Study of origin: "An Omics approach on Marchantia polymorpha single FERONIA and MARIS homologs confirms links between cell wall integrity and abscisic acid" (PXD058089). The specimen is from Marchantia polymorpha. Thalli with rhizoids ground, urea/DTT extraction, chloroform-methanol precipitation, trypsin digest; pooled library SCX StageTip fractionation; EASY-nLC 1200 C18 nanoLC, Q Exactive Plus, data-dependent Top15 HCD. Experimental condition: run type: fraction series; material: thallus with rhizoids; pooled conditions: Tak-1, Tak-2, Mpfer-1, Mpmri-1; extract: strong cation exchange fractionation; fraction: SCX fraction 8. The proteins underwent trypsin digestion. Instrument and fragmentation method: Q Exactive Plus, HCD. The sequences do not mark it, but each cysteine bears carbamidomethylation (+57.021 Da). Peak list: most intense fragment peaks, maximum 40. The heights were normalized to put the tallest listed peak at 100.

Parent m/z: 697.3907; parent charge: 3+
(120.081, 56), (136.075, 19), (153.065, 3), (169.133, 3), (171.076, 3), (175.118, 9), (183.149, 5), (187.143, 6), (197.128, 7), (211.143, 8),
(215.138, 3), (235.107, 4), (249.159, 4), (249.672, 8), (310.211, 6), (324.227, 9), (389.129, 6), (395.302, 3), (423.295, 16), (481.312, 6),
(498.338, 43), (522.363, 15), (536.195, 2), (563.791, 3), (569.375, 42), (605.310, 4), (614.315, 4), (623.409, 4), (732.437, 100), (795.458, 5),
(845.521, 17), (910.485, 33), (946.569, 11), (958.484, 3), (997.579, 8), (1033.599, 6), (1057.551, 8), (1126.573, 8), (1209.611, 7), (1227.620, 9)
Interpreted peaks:
| m/z | ion |
|---|---|
| 120.081 | imm F |
| 136.075 | imm Y |
| 169.133 | a2 |
| 175.118 | y1 |
| 183.149 | internal PI-CO |
| 187.143 | internal TL-CO |
| 197.128 | b2 |
| 211.143 | internal PI |
| 215.138 | internal TL |
| 235.107 | internal FS |
| 249.672 | y4++ |
| 310.211 | b3 |
| 324.227 | internal PII |
| 389.129 | internal TGN[Deamidated]D |
| 395.302 | a4 |
| 423.295 | b4 |
| 481.312 | y4-NH3 |
| 498.338 | y4 |
| 522.363 | b5 |
| 569.375 | y5 |
| 623.409 | b6 |
| 732.437 | y6 |
| 795.458 | b8 |
| 845.521 | y7 |
| 910.485 | b9 |
| 946.569 | y8 |
| 1033.599 | y9 |
| 1057.551 | b10 |
| 1126.573 | b11-H2O |
| 1227.620 | b12-H2O |
Best match: VPIIVTGN[Deamidated]DFSTLYAPLIR
Est. probability: 95%
Alternative assignments: none in contention
PTMs: deamidation on N8
Elemental formula: C98H156N22O28
Monoisotopic mass: 2089.1459 Da
Precursor mass error: +2.1 ppm
Bonds covered: 14 of 18
Observed mass: 2089.150 Da